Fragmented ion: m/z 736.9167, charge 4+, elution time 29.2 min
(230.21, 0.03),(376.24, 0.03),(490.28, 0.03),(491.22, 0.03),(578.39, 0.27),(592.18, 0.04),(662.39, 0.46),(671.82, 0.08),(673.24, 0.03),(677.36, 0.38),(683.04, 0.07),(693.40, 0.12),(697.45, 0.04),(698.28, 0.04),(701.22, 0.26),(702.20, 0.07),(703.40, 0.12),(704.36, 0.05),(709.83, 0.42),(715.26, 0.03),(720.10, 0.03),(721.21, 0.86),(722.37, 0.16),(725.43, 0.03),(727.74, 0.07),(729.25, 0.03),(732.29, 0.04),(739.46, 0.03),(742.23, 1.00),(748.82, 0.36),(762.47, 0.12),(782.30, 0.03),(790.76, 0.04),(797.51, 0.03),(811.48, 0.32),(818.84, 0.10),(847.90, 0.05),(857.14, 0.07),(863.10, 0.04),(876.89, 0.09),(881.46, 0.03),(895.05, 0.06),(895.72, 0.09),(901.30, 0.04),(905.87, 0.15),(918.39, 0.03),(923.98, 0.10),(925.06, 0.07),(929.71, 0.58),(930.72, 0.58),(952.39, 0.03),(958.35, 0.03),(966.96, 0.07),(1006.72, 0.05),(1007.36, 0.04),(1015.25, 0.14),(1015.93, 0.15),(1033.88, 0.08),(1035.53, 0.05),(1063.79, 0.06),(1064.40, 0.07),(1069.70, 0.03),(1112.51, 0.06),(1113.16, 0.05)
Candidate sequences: {"[TMT6plex]-SSSTEPPPPVRQEPAPK[TMT6plex]PNNK[TMT6plex]": "99%"}
Mods: a TMT 6/10/11-plex tag on the N-terminus, a TMT 6/10/11-plex tag on K17 and a TMT 6/10/11-plex tag on K21
Explained intensity: 60%
Backbone bonds with an ion: 13 of 20
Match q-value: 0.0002
Peak annotations:
742.23 → y(16)^3
721.21 → b(5)
662.39 → y(8)^2
709.83 → y(15)^3
677.36 → y(14)^3
748.82 → b(17)^3
811.48 → b(13)^2
578.39 → y(6)^2
701.22 → y(4)
722.37 → b(5)+i
1015.93 → y(14)^2
818.84 → y(18)^3
876.89 → y(20)^3
895.72 → b(15)^2
702.20 → y(4)+i
966.96 → y(13)^2
1112.51 → y(16)^2
790.76 → y(10)^2
592.18 → b(4)
918.39 → y(12)^2
490.28 → y(2)

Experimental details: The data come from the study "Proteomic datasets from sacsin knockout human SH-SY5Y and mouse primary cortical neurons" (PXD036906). In terms of species, the sample is from Mus musculus. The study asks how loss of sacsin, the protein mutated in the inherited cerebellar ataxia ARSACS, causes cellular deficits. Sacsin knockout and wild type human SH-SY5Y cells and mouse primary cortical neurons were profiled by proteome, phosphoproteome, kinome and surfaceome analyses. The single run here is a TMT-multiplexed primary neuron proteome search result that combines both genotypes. The proteins underwent trypsin digestion. The experiment used CID for fragmentation. The fragment scans are low resolution (about ±0.5 m/z).